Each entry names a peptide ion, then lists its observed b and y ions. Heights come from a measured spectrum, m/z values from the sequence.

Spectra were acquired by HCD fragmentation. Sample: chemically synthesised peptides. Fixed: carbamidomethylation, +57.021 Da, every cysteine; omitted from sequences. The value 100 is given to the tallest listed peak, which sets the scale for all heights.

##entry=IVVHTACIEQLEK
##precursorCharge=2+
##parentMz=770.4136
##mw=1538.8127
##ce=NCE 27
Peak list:
147.113 [13] [y1] | 213.160 [38] [b2] | 276.155 [13] [y2] | 312.228 [5] [b3] | 389.239 [10] [y3] | 449.287 [24] [b4] | 512.268 [2] [b9++] | 517.298 [10] [y4]
550.335 [20] [b5] | 576.298 [5] [b10++] | 614.803 [100] [y10++] | 621.372 [8] [b6] | 646.341 [8] [y5] | 664.337 [76] [y11++] | 697.361 [2] [b12++] | 713.872 [14] [y12++]
759.425 [4] [y6] | 781.403 [8] [b7] | 894.487 [7] [b8] | 919.455 [16] [y7] | 990.492 [36] [y8] | 1023.529 [13] [b9] | 1091.540 [65] [y9] | 1151.588 [13] [b10]
1228.599 [38] [y10] | 1264.672 [8] [b11] | 1327.667 [16] [y11] | 1393.714 [8] [b12]
END

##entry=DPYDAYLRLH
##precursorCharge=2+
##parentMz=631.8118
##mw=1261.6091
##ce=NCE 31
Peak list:
156.077 [49] [y1] | 213.087 [55] [b2] | 269.161 [13] [y2] | 376.150 [39] [b3] | 386.727 [6] [y6++] | 425.262 [25] [y3] | 444.240 [3] [y7++] | 491.177 [37] [b4]
497.735 [7] [b8++] | 525.772 [21] [y8++] | 538.346 [38] [y4] | 554.277 [2] [b9++] | 562.214 [21] [b5] | 574.298 [89] [y9++] | 701.409 [53] [y5] | 725.278 [7] [b6]
772.446 [77] [y6] | 838.362 [2] [b7] | 887.473 [100] [y7] | 994.463 [9] [b8] | 1050.537 [43] [y8] | 1107.547 [11] [b9]
END

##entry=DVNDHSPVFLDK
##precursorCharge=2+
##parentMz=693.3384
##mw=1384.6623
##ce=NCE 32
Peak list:
147.113 [59] [y1] | 215.103 [27] [b2] | 262.140 [100] [y2] | 329.146 [7] [b3] | 375.224 [40] [y3] | 383.162 [2] [b7++] | 432.696 [2] [b8++] | 444.173 [7] [b4]
471.756 [15] [y8++] | 506.230 [2] [b9++] | 522.292 [35] [y4] | 529.269 [5] [y9++] | 581.231 [29] [b5] | 586.291 [28] [y10++] | 621.361 [3] [y5] | 635.825 [11] [y11++]
668.263 [57] [b6] | 718.413 [40] [y6] | 765.316 [5] [b7] | 805.445 [35] [y7] | 864.385 [34] [b8] | 942.504 [14] [y8] | 1011.453 [22] [b9] | 1057.531 [7] [y9]
1124.537 [8] [b10] | 1171.574 [8] [y10] | 1239.564 [7] [b11]
END

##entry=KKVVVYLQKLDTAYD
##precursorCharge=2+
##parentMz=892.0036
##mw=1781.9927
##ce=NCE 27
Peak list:
257.197 [35] [b2] | 297.108 [31] [y2] | 356.266 [41] [b3] | 455.334 [43] [b4] | 469.193 [13] [y4] | 554.402 [74] [b5] | 657.911 [9] [b11++] | 708.435 [20] [b12++]
717.466 [29] [b6] | 743.953 [100] [b13++] | 825.485 [93] [b14++] | 827.956 [11] [y14++] | 830.550 [28] [b7] | 953.457 [24] [y8] | 958.608 [21] [b8] | 1066.542 [27] [y9]
1199.787 [11] [b10] | 1229.605 [38] [y10] | 1314.814 [18] [b11] | 1328.673 [22] [y11] | 1427.742 [18] [y12] | 1526.810 [15] [y13]
END

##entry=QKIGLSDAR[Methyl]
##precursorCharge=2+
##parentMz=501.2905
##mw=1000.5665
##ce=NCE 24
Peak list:
189.135 [10] [y1] | 257.161 [6] [b2] | 260.172 [55] [y2] | 370.245 [24] [b3] | 375.199 [4] [y3] | 437.261 [11] [y8++] | 462.231 [28] [y4] | 540.350 [3] [b5]
575.315 [11] [y5] | 632.336 [77] [y6] | 742.409 [12] [b7] | 745.420 [100] [y7]
END